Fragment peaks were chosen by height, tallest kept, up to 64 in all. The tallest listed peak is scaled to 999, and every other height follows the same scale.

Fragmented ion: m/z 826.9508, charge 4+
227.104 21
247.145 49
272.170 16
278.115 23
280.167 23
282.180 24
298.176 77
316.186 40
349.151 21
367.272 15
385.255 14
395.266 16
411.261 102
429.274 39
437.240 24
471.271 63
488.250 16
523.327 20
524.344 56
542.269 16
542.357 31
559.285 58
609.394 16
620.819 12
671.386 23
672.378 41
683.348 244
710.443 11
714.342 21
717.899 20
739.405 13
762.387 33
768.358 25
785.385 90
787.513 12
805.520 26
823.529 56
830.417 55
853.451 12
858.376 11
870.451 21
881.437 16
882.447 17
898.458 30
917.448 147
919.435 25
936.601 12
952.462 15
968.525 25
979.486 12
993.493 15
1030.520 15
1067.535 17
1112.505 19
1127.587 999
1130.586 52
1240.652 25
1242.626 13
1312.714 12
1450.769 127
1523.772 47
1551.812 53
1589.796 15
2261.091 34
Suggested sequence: TITILPALIQSEPEPIYNAIPLSFPDAQPR
ID confidence: probable, 90%
Modifications: none | Precursor mass error: -0.4 ppm | Bond coverage: 14 of 29 | Organism: Danio rerio | Precursor neutral mass: 3303.774 Da
Annotated peaks:
y(2) 272.170
y(4) 471.271
y(6) 683.348
y(7) 830.417
y(8) 917.448
y(9) 1030.520
y(10) 1127.587
y(11) 1240.652
b(3) 316.186
b(4) 429.274
b(5) 542.357
b(7) 710.443
b(8) 823.529
b(9) 936.601
b(3)-H2O 298.176
b(4)-H2O 411.261
b(5)-H2O 524.344
b(8)-H2O 805.520
int(EP) 227.104
int(YN) 278.115
int(LPA) 282.180
int(YNA) 349.151
int(ILPA) 395.266
int(PEPI) 437.240
int(PIYN) 488.250
int(PALIQ) 523.327
int(PIYNA) 559.285
int(PEPIYN) 714.342

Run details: The sample originates from Danio rerio. Experimental condition: material: regenerating mandible tissue. Enzymatic digestion was performed using trypsin. Instrument of acquisition: Q Exactive HF. These are deconvoluted peaks, so an ion of higher charge, the precursor included, can appear at its 1+ m/z.